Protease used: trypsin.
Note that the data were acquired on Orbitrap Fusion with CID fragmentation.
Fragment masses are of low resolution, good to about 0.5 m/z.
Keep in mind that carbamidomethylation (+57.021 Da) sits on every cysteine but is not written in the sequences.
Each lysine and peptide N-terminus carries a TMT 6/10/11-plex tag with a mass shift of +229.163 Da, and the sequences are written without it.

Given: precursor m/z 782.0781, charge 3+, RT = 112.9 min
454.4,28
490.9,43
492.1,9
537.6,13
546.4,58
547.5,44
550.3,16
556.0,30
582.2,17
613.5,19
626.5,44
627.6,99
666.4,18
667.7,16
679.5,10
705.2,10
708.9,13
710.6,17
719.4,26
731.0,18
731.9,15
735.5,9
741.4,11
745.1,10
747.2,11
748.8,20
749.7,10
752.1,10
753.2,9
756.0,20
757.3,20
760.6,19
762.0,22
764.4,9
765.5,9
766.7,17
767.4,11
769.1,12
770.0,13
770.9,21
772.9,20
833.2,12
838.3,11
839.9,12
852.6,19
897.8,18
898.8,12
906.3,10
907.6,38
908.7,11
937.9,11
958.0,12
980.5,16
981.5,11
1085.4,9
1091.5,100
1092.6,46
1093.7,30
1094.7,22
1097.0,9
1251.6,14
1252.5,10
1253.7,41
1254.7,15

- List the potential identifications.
  HVTVWQLCPSPMESSK
Probability correct: 0.99
Other candidates: none

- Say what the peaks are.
  550.3 y3 | 679.5 y4 | 907.6 y6 | 454.4 y6++ | 1091.5 y8 | 546.4 y8++ | 1251.6 y9 | 626.5 y9++ | 747.2 y11++ | 839.9 y12++ | 852.6 b5 | 490.9 b6++ | 1253.7 b8 | 627.6 b8++ | 719.4 b10++ | 710.6 b10-H2O++ | 980.5 b6 or y15-H2O++ | 908.7 y6 iso1 | 1092.6 y8 iso1 | 1252.5 y9 iso1 | 1254.7 b8 iso1

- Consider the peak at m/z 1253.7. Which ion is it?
  m/z 1253.7 is labelled b8, which refers to the first 8 residues (HVTVWQLC), charge 1+.

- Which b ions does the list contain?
  b5, b6, b8 and b10.

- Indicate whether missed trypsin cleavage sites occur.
  Count: 0.